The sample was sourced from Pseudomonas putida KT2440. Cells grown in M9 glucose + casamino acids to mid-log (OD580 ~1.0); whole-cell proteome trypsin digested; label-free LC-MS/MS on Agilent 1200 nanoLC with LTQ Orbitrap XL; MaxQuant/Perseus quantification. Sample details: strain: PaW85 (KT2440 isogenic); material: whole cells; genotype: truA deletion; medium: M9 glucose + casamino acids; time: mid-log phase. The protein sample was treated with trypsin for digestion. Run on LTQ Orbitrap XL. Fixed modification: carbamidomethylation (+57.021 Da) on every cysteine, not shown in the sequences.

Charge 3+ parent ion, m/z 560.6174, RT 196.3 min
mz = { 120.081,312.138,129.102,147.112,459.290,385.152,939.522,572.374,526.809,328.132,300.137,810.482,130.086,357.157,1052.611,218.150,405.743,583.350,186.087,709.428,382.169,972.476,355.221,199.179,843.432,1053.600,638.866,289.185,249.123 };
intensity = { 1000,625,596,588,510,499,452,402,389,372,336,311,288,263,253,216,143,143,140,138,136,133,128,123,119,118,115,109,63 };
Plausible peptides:
1. TEHSANTETHALLQK	0.90
PTMs: none
Formula: C70H114N22O26
Theoretical neutral mass: 1678.8275 Da
Mass error: +1.7 ppm
Intensity explained: 35%
Protein match: Uncharacterized protein (CRX57_15710, A0A2C5W7D5)
Organism: Pseudomonas putida
Measured neutral mass: 1678.830 Da
Order not fixed by the main ion series: T1-T7, A11-Q14
Peaks accounted for:
129.102 y1-H2O
147.112 y1
939.522 y8
572.374 y5
810.482 y7
130.086 y1-NH3
405.743 y7++
709.428 y6
355.221 y6++